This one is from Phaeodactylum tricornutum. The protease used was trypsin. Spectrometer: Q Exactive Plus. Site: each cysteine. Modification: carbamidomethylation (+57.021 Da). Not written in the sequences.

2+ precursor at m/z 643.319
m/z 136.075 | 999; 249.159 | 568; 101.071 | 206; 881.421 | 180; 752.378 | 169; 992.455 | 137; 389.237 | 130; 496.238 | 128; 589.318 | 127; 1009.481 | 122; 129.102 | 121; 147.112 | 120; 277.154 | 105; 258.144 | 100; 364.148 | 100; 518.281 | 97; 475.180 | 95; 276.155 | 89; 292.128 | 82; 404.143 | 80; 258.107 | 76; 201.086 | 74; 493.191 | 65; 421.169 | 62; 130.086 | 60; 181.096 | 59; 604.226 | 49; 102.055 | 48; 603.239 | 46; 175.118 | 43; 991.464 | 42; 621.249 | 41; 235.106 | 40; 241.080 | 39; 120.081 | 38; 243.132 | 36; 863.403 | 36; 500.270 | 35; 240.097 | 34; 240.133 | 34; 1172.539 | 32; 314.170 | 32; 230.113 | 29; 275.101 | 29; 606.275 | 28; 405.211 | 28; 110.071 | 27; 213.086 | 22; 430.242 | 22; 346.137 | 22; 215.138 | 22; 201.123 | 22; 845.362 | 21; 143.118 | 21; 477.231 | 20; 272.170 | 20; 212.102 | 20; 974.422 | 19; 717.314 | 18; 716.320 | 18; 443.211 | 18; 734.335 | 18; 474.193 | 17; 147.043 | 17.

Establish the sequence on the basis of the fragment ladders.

The precursor ion at m/z 643.319 carries charge 2+, so its neutral mass is 1284.623 Da.

In the y series, reading runs from the C-terminus and begins at water plus a proton (19.018):
y1 147.112: +128.094 = K
y2 276.155: +129.043 = E
y3 389.237: +113.082 = L/I
y4 518.281: +129.044 = E
y5 589.318: +71.037 = A
y6 752.378: +163.060 = Y
y7 881.421: +129.043 = E
y8 1009.481: +128.060 = Q
y9 1172.539: +163.058 = Y
The whole peptide (MH+) lies 113.09 above the last y ion, matching L/I

b series, read from the N-terminus, starting from a proton (1.007):
b2 277.154: +276.147 = a gap consistent with L/I + Y
b3 405.211: +128.057 = Q

The matching peptide is LYQEYAEIEK; 1284.624 Da is its calculated mass. The masses do not tell L from I, so that choice is not read from the ladders.

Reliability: 99%
Annotation: 101.07 -> immonium Q, 102.06 -> immonium E, 129.10 -> y1-H2O, 130.09 -> y1-NH3, 136.08 -> immonium Y, 147.11 -> y1, 201.09 -> internal AE, 215.14 -> internal EI-CO, 230.11 -> internal QE-CO, 235.11 -> internal YA, 240.10 -> internal QE-H2O, 243.13 -> internal EI, 249.16 -> a2, 258.11 -> internal QE, 258.14 -> y2-H2O, 276.16 -> y2, 277.15 -> b2, 292.13 -> internal YQ, 314.17 -> internal AEI, 346.14 -> internal EYA-H2O, 364.15 -> internal EYA, 389.24 -> y3, 405.21 -> b3, 421.17 -> internal YQE, 443.21 -> internal AEIE, 477.23 -> internal YAEI, 493.19 -> internal EYAE, 496.24 -> y8-H2O++, 500.27 -> y4-H2O, 518.28 -> y4, 589.32 -> y5, 752.38 -> y6, 863.40 -> y7-H2O, 881.42 -> y7, 991.46 -> y8-H2O, 1009.48 -> y8, 1172.54 -> y9